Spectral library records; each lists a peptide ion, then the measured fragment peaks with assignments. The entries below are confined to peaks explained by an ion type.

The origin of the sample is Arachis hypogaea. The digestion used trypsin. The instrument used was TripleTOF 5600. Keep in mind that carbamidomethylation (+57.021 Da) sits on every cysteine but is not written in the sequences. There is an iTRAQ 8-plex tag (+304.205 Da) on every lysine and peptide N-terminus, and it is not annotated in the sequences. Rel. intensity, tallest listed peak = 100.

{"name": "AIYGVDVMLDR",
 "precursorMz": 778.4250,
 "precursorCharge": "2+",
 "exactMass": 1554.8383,
 "mass_to_charge": [136.076,175.119,305.210,376.248,489.335,633.328,652.390,904.449,923.501,1067.528,1180.612,1555.833],
 "h": [3,10,5,13,5,9,4,3,3,5,6,100],
 "annotation": ["imm Y","y1","intact tag","b1","b2","y5","b3","y8","b6","y9","y10","prec"]}
Conf.: 99%